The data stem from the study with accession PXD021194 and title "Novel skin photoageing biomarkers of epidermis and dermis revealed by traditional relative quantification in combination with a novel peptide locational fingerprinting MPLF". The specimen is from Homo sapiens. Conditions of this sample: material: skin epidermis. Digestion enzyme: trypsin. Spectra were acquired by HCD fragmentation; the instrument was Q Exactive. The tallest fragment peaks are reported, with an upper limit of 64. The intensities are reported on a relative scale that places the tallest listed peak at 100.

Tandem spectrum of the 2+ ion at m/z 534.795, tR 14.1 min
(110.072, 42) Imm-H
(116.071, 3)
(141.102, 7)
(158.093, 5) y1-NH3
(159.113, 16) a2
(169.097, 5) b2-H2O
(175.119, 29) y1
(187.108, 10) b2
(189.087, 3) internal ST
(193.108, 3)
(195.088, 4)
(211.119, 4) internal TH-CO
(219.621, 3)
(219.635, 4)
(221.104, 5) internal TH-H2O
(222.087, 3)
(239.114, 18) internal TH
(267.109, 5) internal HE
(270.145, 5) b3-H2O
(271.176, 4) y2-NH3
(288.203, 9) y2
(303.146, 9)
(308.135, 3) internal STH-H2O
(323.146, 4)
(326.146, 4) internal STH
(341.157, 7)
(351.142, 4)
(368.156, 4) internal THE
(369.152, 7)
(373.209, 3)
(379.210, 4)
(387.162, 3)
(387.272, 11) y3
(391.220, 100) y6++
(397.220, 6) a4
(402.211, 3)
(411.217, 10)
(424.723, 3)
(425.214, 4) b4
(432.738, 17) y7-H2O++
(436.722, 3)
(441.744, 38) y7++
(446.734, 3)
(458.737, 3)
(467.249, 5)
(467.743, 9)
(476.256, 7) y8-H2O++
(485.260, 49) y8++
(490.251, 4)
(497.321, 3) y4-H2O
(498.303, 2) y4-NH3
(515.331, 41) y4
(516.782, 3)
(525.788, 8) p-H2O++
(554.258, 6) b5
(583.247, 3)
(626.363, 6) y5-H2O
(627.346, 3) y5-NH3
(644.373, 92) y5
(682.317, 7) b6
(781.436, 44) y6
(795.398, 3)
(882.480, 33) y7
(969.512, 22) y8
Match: VSTHEQVLR
Conf.: 0.99
Mods: none; Elemental formula: C45H77N15O15; Calculated mass: 1067.5724 Da; Bonds covered: 8 of 8; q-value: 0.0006; From protein: Keratin, type I cytoskeletal 14 (KRT14, P02533); Organism: Homo sapiens; Measured neutral mass: 1067.575 Da; Stretches of unproven order: none